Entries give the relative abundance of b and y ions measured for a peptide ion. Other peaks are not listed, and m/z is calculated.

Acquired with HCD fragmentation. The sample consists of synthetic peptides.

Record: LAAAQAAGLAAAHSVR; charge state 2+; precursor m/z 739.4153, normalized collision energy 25
-----
175.119|100 = y1
185.128|120 = b2
256.166|320 = b3
274.187|50 = y2
327.203|250 = b4
361.219|180 = y3
455.261|260 = b5
476.770|10 = y10²⁺
498.278|200 = y4
512.288|50 = y11²⁺
526.298|370 = b6
569.315|220 = y5
576.318|200 = y12²⁺
597.336|210 = b7
611.836|340 = y13²⁺
640.353|370 = y6
647.355|480 = y14²⁺
654.357|130 = b8
682.873|90 = y15²⁺
711.390|580 = y7
767.441|210 = b9
824.474|210 = y8
838.478|120 = b10
881.495|1000 = y9
909.515|80 = b11
952.532|830 = y10
980.552|60 = b12
1023.569|710 = y11
1117.611|100 = b13
1151.628|310 = y12
1204.643|30 = b14
1222.665|70 = y13
1293.702|30 = y14
1303.712|50 = b15
-----

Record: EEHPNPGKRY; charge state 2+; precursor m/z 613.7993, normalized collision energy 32
-----
396.151|310 = b3
416.227|100 = y7²⁺
484.757|250 = y8²⁺
523.262|80 = b9²⁺
549.278|40 = y9²⁺
607.247|30 = b5
620.352|180 = y5
734.394|90 = y6
831.447|1000 = y7
968.506|30 = y8
-----

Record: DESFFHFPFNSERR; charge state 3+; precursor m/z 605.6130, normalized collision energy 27
-----
166.114|210 = y2²⁺
175.119|70 = y1
245.077|470 = b2
331.220|40 = y2
332.109|240 = b3
453.233|290 = y7²⁺
479.177|50 = b4
526.767|490 = y8²⁺
595.297|1000 = y9²⁺
626.246|20 = b5
668.831|840 = y10²⁺
742.365|390 = y11²⁺
763.305|70 = b6
785.881|980 = y12²⁺
820.860|10 = b13²⁺
850.402|20 = y13²⁺
905.459|20 = y7
910.373|40 = b7
-----

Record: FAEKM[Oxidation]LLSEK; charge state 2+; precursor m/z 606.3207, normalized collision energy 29
-----
147.113|550 = y1
219.113|720 = b2
276.155|220 = y2
348.155|220 = b3
363.187|700 = y3
432.747|200 = y7²⁺
468.747|20 = b8²⁺
476.271|270 = y4
497.268|480 = y8²⁺
532.786|1000 = y9²⁺
589.356|220 = y5
623.286|70 = b5
736.391|520 = y6
849.454|260 = b7
864.486|340 = y7
936.486|100 = b8
993.529|510 = y8
1064.566|100 = y9
1065.529|160 = b9
-----

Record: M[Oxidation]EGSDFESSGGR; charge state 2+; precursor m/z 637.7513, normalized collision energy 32
-----
175.119|50 = y1
232.140|20 = y2
277.085|410 = b2
289.162|120 = y3
334.107|120 = b3
376.194|180 = y4
421.139|60 = b4
463.226|570 = y5
536.166|80 = b5
592.269|470 = y6
683.234|20 = b6
739.337|510 = y7
812.277|20 = b7
854.364|360 = y8
941.396|310 = y9
998.417|1000 = y10
1127.460|170 = y11
-----

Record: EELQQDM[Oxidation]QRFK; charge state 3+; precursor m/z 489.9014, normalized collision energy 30
-----
147.113|250 = y1
259.092|229 = b2
294.181|146 = y2
363.192|292 = y5²⁺
420.705|438 = y6²⁺
450.282|62 = y3
484.735|1000 = y7²⁺
500.235|104 = b4
548.764|792 = y8²⁺
578.341|125 = y4
605.306|938 = y9²⁺
669.827|83 = y10²⁺
725.376|146 = y5
840.403|188 = y6
968.462|188 = y7
-----